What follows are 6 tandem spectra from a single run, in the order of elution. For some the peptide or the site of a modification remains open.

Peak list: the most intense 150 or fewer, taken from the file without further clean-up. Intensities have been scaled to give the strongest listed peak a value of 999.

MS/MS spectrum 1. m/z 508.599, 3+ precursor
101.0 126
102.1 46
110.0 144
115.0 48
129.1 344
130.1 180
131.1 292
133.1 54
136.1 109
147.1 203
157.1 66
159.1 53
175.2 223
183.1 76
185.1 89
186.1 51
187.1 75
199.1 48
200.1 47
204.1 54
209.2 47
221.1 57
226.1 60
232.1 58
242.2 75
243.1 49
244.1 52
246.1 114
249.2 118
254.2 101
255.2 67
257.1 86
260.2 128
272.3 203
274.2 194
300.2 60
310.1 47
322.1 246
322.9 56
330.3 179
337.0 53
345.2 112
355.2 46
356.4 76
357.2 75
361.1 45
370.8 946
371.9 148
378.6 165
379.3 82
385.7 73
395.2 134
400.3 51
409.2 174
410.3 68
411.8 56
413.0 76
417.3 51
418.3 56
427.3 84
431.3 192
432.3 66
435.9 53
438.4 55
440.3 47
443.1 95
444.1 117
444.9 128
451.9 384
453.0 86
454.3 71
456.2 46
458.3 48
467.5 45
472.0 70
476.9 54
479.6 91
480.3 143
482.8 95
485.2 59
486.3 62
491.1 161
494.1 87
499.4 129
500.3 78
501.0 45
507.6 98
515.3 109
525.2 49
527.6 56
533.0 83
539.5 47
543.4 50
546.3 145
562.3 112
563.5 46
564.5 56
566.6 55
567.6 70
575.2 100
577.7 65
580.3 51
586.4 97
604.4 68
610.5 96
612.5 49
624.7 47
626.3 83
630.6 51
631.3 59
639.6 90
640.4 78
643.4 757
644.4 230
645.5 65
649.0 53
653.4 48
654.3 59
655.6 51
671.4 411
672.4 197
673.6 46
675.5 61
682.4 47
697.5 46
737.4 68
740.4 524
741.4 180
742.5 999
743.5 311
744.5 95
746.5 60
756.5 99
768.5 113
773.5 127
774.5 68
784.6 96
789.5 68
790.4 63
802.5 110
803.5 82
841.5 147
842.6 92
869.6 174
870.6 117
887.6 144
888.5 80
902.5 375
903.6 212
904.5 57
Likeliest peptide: no peptide assigned

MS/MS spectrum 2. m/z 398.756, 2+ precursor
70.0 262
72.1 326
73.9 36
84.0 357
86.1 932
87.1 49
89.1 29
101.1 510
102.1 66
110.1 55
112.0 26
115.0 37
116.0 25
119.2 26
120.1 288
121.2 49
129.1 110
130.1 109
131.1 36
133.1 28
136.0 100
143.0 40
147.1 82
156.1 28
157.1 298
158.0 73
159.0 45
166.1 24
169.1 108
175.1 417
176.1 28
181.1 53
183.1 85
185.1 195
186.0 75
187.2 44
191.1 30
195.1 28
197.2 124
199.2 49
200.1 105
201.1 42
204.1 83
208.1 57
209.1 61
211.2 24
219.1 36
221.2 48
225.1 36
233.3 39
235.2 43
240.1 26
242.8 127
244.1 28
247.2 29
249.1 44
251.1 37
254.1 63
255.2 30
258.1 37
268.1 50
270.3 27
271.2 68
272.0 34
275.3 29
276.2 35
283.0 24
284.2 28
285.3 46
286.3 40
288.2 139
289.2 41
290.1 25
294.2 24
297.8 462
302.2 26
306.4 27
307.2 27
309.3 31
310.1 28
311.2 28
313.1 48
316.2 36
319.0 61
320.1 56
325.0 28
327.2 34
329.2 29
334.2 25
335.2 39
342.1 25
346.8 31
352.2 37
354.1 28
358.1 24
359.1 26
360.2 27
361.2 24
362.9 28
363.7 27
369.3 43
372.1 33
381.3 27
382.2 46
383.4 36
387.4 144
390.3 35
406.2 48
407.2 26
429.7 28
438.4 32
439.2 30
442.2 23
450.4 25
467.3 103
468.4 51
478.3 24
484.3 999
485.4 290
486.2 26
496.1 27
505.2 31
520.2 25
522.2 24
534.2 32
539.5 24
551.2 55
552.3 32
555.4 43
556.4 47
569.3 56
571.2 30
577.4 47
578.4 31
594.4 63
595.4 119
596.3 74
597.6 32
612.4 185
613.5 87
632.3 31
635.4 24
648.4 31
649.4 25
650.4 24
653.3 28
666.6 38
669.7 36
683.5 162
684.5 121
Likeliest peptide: LAQPVLR
Confidence in the match: 95%
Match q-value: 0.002
Marked peaks: 70.0 P immonium, 72.1 V immonium, 157.1 a(2) or y(1)-H2O, 175.1 y(1), 185.1 b(2), 242.8 y(4)^2, 288.2 y(2), 313.1 b(3), 387.4 y(3), 467.3 y(4)-NH3, 484.3 y(4), 485.4 y(4)+i, 612.4 y(5), 613.5 y(5)+i, 683.5 y(6)

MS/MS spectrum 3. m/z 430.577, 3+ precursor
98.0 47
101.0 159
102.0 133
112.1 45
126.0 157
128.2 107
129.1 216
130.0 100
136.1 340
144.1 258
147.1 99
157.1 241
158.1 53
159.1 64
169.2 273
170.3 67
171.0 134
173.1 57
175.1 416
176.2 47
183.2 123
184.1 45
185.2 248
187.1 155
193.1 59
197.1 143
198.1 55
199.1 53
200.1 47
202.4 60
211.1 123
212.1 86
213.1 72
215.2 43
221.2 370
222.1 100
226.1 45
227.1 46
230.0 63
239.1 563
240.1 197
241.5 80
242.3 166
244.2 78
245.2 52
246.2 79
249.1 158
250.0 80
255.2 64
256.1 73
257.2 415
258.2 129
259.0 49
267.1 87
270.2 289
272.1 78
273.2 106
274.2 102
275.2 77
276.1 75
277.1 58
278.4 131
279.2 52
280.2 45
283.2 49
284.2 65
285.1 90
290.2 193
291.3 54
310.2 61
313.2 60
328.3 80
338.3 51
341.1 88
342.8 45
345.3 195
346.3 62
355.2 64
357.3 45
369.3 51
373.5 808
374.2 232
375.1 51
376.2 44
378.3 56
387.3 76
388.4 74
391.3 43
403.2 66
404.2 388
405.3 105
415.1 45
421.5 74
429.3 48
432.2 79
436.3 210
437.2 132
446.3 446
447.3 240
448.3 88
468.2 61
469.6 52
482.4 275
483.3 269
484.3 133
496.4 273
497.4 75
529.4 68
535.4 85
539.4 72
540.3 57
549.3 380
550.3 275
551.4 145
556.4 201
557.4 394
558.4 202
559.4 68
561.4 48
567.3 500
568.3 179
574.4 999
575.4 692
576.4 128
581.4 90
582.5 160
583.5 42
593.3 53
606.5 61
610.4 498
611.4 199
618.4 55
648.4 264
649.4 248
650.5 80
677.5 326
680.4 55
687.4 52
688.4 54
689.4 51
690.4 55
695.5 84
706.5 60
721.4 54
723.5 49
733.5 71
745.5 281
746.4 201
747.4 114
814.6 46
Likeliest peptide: none found

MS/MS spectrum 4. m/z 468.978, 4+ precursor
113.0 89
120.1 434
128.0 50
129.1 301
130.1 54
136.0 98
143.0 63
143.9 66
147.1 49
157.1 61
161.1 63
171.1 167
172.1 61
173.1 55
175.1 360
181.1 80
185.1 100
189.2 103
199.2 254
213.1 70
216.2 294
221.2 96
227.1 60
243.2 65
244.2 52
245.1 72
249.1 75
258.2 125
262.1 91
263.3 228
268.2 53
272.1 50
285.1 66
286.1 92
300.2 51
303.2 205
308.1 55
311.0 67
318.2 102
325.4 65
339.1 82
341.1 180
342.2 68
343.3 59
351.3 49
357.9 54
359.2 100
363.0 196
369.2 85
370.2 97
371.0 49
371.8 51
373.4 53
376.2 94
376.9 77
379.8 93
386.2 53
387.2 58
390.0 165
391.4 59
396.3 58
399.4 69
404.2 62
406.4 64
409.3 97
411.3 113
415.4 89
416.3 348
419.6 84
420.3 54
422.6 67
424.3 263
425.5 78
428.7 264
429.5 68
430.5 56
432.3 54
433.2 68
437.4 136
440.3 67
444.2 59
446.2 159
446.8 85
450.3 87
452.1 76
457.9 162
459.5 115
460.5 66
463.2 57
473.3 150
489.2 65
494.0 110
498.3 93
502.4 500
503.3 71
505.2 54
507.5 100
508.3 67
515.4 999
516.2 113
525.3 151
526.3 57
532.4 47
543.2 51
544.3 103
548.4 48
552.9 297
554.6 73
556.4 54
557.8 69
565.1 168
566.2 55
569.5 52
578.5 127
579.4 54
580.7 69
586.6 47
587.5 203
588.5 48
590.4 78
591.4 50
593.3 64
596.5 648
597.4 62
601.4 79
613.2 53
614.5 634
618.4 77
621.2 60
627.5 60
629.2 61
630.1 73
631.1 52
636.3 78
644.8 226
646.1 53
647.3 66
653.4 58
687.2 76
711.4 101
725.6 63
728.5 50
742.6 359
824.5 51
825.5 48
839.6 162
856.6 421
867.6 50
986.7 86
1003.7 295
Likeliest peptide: KETSEAAEAGEVGEGSPPK
Confidence in the match: 35%
Next best: PSRLAGC[Carbamidomethyl]PSTSAPC[Carbamidomethyl]QQR - 10%
The fragments do not clearly separate these candidates.
Marked peaks (first sequence): 129.1 y(1)-H2O, 258.2 b(2), 359.2 b(3) or b(7)^2, 411.3 y(4)-NH3, 446.2 b(4), 450.3 y(9)^2 or b(9)-H2O^2, 459.5 b(9)^2, 596.5 y(6)-H2O, 614.5 y(6)

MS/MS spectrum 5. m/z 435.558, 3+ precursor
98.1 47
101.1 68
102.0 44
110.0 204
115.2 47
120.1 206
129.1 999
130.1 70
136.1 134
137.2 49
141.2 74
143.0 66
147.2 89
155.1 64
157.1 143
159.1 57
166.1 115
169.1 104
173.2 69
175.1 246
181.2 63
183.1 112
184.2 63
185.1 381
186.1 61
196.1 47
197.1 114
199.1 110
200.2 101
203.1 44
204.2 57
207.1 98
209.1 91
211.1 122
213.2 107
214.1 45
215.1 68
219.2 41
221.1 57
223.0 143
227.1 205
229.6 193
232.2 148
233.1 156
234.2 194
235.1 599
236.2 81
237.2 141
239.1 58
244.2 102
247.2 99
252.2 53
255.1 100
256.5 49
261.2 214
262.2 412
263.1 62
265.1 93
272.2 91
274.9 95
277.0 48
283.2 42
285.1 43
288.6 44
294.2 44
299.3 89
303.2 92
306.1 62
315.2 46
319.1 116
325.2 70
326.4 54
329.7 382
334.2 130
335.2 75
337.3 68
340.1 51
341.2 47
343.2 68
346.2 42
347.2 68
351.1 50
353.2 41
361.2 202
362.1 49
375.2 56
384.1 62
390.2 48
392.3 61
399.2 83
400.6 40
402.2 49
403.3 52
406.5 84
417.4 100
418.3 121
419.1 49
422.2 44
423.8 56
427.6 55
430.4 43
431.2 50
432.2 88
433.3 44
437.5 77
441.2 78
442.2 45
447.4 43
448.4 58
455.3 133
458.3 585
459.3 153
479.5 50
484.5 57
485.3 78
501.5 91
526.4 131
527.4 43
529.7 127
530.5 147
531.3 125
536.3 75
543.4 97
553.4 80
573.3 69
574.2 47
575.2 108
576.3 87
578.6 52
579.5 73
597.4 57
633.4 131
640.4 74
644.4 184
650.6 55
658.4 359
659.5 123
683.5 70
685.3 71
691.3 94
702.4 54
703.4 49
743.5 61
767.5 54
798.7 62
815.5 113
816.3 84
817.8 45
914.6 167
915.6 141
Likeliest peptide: GVPHVLEDPEGR
Confidence in the match: 98%
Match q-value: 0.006
Marked peaks: 110.0 H immonium, 129.1 a(2), 157.1 b(2), 175.1 y(1), 232.2 y(2), 361.2 y(3), 362.1 y(3)+i, 458.3 y(4), 459.3 y(4)+i, 526.4 y(9)^2, 573.3 y(5), 702.4 y(6), 815.5 y(7)

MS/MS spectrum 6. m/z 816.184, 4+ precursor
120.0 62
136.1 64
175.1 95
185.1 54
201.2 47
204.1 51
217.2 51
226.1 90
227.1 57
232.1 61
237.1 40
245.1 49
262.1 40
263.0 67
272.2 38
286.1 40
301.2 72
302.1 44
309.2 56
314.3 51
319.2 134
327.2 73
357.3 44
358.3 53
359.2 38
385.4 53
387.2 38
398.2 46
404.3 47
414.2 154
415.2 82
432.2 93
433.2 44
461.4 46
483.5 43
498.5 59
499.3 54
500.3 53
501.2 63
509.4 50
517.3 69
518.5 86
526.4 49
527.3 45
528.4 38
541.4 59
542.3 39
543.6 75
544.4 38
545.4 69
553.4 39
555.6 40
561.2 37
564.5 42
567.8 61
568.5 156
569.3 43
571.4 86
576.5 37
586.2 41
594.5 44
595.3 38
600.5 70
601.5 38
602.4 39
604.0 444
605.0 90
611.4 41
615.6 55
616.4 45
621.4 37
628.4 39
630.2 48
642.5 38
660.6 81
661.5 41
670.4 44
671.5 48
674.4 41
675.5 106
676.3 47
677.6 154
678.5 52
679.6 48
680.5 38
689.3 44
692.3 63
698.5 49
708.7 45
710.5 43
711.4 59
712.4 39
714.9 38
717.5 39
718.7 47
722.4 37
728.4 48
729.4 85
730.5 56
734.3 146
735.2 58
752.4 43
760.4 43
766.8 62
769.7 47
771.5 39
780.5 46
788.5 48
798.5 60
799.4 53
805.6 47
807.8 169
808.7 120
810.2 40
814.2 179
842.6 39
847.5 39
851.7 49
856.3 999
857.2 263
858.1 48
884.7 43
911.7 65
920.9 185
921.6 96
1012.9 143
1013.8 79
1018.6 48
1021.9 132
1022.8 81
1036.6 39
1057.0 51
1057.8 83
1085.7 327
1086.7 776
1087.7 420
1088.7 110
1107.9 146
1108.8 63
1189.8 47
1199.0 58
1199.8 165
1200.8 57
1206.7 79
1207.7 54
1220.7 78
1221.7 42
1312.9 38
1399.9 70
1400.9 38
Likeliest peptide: YTSSSLAIPQTSWEPFIFPNPPRPFLLR
Confidence in the match: 98%
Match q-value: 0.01
Marked peaks: 120.0 F immonium, 175.1 y(1), 237.1 a(2), 526.4 b(5), 571.4 y(14)^3, 604.0 y(10)^2, 677.6 y(11)^2, 710.5 b(7), 734.3 y(12)^2, 807.8 y(13)^2 or y(20)-H2O^3, 856.3 y(14)^2, 920.9 y(15)^2, 1107.9 y(18)^2, 1206.7 y(10), 1207.7 y(10)+i

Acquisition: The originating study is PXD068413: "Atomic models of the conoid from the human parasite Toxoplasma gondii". Species of origin: Toxoplasma gondii. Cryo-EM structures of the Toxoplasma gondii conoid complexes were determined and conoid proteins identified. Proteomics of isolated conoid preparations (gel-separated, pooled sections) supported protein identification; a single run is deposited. Digestion of the proteins employed trypsin. The peptides were measured on Orbitrap Eclipse. Expect fragment mass errors of up to 0.5 m/z.